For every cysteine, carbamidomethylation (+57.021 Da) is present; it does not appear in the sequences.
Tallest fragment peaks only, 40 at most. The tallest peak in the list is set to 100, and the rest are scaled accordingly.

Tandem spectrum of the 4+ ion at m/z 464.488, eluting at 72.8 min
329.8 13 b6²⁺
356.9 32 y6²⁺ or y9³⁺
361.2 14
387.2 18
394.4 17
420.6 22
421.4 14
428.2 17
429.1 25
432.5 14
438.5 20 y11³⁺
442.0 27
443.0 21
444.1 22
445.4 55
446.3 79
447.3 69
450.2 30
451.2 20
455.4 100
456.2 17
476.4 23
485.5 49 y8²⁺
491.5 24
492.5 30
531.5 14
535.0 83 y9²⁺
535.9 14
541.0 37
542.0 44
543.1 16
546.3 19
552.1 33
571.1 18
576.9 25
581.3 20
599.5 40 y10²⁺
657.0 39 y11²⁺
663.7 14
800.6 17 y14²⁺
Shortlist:
* LK[Methyl]GTEDEVEKYSESVK | doubtful
* LKGTE[Methyl]DEVEKYSESVK | doubtful
* LKGTED[Methyl]EVEKYSESVK | doubtful
Measured neutral mass: 1853.923 Da

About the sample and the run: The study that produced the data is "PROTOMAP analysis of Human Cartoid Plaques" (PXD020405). The sample originates from Homo sapiens. Sample details: material: carotid atherosclerotic plaque tissue; clinical group: carotid atherosclerosis; method: SDS-PAGE in-gel tryptic digest, label-free LC-MS/MS; fraction: gel band 14. Digestion protease: trypsin. MS/MS fragmentation: CID. Fragments were measured at unit resolution, so match them within 0.5 m/z.